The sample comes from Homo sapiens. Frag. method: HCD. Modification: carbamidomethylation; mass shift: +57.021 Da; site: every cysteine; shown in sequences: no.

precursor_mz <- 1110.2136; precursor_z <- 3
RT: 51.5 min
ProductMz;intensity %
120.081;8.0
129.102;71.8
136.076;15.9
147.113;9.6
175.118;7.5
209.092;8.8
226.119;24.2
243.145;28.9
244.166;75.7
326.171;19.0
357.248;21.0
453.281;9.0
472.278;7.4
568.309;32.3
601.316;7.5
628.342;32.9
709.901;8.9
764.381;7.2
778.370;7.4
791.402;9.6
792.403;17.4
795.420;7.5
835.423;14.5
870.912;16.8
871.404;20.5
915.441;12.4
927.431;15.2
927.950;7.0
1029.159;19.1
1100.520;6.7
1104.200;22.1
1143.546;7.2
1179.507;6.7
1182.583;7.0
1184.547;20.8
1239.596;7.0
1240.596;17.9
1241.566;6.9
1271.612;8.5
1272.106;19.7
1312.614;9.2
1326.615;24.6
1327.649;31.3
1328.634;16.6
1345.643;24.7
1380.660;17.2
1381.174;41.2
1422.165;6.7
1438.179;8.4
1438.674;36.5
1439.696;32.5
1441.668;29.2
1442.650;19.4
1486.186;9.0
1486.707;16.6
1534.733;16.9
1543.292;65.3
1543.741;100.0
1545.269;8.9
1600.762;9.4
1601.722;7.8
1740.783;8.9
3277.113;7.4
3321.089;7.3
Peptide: KNPLDAFEQGQVFLGNKEQGYEAYEDLPK picked at isotope +1 (0.85)
PTMs: none
Molecular formula: C150H223N37O49
Monoisotopic mass: 3326.6095 Da
Share of listed intensity explained: 54%
Bonds covered: 20 of 28
Species: Homo sapiens
Order taken from the database: K1-N2, P3-L4, A6-F7, Q9-G10, Q11-V12, G15-K17, G20-Y21
Explained peaks:
- 120.081: immonium F
- 129.102: y1-H2O+
- 136.076: immonium Y
- 147.113: y1+
- 226.119: b2-NH3+
- 243.145: b2+
- 244.166: y2+
- 326.171: internal PLD
- 357.248: y3+
- 453.281: b4+
- 472.278: y4+
- 568.309: b5+
- 601.316: y5+
- 764.381: y6+
- 835.423: y7+
- 870.912: y15++
- 915.441: b8+
- 927.431: y16++
- 1029.159: y27+++
- 1100.520: b10+
- 1104.200: precursor-NH3+++
- 1182.583: b21++
- 1184.547: y10+
- 1271.612: y22++
- 1272.106: y22++ M+1
- 1312.614: y11+
- 1327.649: b12+
- 1380.660: y24++
- 1438.179: y25++
- 1438.674: y25++ M+1
- 1441.668: y12+
- 1486.186: b26++
- 1534.733: y27-NH3++
- 1740.783: y15+